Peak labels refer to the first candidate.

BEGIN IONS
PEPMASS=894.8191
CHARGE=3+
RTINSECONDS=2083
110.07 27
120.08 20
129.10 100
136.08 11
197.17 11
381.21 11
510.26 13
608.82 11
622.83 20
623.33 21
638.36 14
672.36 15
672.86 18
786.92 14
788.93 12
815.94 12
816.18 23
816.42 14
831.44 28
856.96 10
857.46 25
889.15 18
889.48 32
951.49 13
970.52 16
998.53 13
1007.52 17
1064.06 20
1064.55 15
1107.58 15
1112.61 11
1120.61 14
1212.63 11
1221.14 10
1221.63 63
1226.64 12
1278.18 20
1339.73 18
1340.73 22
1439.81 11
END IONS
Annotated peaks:
110.07 → H immonium
120.08 → F immonium
129.10 → y(1)-H2O
381.21 → y(3)
510.26 → y(4)
622.83 → b(11)++
623.33 → b(11)++ isotope
638.36 → y(5)
672.36 → b(12)++
672.86 → b(12)++ isotope
856.96 → y(14)++
889.15 → parent-NH3+++
889.48 → parent-NH3+++ isotope
970.52 → b(9)
998.53 → y(8)
1107.58 → b(10)
1212.63 → y(21)-NH3++
1221.14 → y(21)++
1226.64 → y(10)
1339.73 → y(11)
1340.73 → y(11) isotope
Top candidate: KISDILNADHHVIDINFVKEFSK
Conf.: probable, 90%
Modified residues: none
Chemical formula: C122H192N32O36
Intensity explained: 56%
Bond coverage: 10 of 22
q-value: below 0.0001
Protein's organism: Methanococcus maripaludis
Order not fixed by the main ion series: K1-I2, S3-D9, D14-I15, N16-V18, F21-K23

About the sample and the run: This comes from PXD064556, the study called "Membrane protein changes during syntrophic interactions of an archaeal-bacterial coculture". Species in the dataset: Nitratidesulfovibrio vulgaris str. Hildenborough and Methanococcus maripaludis S2. Sample conditions: treatment: monoculture; material: whole cells; medium: CCMA medium, anaerobic, 37 °C; time: stationary phase. Enzymatic digestion was performed using trypsin. Peptides were fragmented with HCD and the spectra were recorded on Orbitrap Exploris 480.